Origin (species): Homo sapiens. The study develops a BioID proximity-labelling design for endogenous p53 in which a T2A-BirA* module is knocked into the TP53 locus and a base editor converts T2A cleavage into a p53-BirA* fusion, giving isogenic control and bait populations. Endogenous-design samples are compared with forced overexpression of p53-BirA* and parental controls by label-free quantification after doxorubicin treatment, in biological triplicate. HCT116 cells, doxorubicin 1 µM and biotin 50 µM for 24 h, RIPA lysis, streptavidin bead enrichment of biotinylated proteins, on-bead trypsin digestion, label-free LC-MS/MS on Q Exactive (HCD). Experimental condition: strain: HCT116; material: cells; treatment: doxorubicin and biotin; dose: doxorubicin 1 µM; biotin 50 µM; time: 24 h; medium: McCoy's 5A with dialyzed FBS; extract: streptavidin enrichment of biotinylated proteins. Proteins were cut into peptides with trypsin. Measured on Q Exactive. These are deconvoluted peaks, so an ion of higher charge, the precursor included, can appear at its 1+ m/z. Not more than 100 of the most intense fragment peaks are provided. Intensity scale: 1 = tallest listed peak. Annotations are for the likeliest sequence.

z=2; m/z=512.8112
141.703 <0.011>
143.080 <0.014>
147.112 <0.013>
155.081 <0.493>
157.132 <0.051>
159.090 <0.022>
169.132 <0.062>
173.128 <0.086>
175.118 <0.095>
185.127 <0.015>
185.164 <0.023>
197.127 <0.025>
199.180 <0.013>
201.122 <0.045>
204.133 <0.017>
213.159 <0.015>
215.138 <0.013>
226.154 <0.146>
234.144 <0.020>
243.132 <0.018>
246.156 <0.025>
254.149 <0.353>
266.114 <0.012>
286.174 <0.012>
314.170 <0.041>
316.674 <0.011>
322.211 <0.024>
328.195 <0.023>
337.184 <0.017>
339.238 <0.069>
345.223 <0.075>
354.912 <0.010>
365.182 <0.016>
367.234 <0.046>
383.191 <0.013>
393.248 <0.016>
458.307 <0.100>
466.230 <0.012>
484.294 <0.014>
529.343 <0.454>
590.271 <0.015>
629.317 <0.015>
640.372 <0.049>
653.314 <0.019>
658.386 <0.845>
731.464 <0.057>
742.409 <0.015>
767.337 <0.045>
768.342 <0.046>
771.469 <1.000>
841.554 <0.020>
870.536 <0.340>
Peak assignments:
| m/z | ion |
|---|---|
| 175.118 | y1 +R |
| 246.156 | y2 +A |
| 345.223 | y3 +V |
| 458.307 | y4 +L |
| 529.343 | y5 +A |
| 658.386 | y6 +E |
| 771.469 | y7 +L |
| 870.536 | y8 +V |
| 484.294 | y9^2 +P |
| 155.081 | b2 +GP |
| 254.149 | b3 +V |
| 367.234 | b4 +L |
| 328.195 | y3-17 |
| 640.372 | y6-18 |
| 226.154 | a3 |
| 339.238 | a4 |
| 157.132 | internal AL-28 |
| 169.132 | internal PV-28 |
| 185.127 | internal AL |
| 185.164 | internal VL-28 |
| 197.127 | internal PV |
| 213.159 | internal VL |
| 215.138 | internal LE-28 |
| 243.132 | internal LE |
| 314.170 | internal LEA |
Leading candidate: GPVLEALVAR 0.99
Share of listed intensity explained: 88%; Protein: U5 small nuclear ribonucleoprotein 200 kDa helicase (SNRNP200, O75643); Position in protein: 625-634; Stretches of unproven order: none